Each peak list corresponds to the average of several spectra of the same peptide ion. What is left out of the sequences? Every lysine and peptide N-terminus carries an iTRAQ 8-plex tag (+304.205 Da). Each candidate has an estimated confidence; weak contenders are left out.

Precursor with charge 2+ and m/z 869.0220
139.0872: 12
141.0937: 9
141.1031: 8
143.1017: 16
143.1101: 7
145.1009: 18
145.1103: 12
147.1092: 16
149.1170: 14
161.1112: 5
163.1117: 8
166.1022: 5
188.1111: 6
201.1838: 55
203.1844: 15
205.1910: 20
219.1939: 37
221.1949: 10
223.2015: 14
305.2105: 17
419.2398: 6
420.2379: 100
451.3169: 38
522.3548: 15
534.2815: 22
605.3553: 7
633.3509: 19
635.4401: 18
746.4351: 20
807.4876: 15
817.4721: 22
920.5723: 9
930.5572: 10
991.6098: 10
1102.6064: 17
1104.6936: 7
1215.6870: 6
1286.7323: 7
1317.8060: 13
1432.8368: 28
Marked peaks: whole tag = 305.2105, b1 = 420.2379, y1 = 451.3169, y2 = 522.3548, b2 = 534.2815, a3 = 605.3553, b3 = 633.3509, y3 = 635.4401, b4 = 746.4351, y5 = 807.4876, b5 = 817.4721, y6 = 920.5723, b6 = 930.5572, y7 = 991.6098, b8 = 1102.6064, y8 = 1104.6936, b9 = 1215.6870, b10 = 1286.7323, y10 = 1317.8060
Plausible peptides:
- N[Deamidated]NVLALGDLAK 95%
PTMs: deamidation on N1
Formula: C63[13C]14H133N19[15N]2O23
Theoretical neutral mass: 1736.0294 Da
Explained intensity: 54%
Backbone bonds with an ion: 9 of 10
Organism: Escherichia coli
Stretches of unproven order: G7-D8

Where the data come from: Sample source (organism): Escherichia coli. Fragmentation used: HCD.